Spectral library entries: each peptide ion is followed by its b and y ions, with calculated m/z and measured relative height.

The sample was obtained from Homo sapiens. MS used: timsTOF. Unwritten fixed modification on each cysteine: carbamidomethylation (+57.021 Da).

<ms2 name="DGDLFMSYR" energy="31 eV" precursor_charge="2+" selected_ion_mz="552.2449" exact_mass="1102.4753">
<mz_array>288.083 338.182 401.167 425.214 548.235 556.255 703.323 816.407 931.434</mz_array>
<intensity_array>2634 389 1168 1466 1191 10000 8784 2612 916</intensity_array>
<label>"b3" "y2" "b4" "y3" "b5" "y4" "y5" "y6" "y7"</label>
</ms2>

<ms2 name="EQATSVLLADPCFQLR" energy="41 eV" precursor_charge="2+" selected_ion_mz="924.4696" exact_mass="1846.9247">
<mz_array>258.108 329.146 430.193 517.225 563.330 616.294 723.361 729.378 820.413 842.462 913.499 935.440 1006.477 1028.526 1119.562 1232.646 1331.714 1418.746 1519.794 1560.736</mz_array>
<intensity_array>4797 2974 7163 4729 6079 7568 5337 8984 10000 2297 2095 5811 6216 4392 4663 4055 7500 3647 2162 3176</intensity_array>
<label>"b2" "b3" "b4" "b5" "y4" "b6" "y5" "b7" "y6" "b8" "b9" "y7" "y8" "b10" "y9" "y10" "y11" "y12" "y13" "b14"</label>
</ms2>

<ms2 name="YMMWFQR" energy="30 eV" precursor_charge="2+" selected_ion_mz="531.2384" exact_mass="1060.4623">
<mz_array>295.111 303.178 450.246 636.325 767.366 898.406</mz_array>
<intensity_array>6782 7368 4385 7017 10000 3042</intensity_array>
<label>"b2" "y2" "y3" "y4" "y5" "y6"</label>
</ms2>

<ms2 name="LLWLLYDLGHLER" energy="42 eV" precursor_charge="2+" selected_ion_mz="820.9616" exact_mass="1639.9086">
<mz_array>413.255 526.339 554.305 611.326 639.423 724.410 839.437 1002.500 1115.584 1228.668 1414.748</mz_array>
<intensity_array>8472 2527 3052 3684 10000 4263 2947 6948 1632 1947 3525</intensity_array>
<label>"b3" "b4" "y4" "y5" "b5" "y6" "y7" "y8" "y9" "y10" "y11"</label>
</ms2>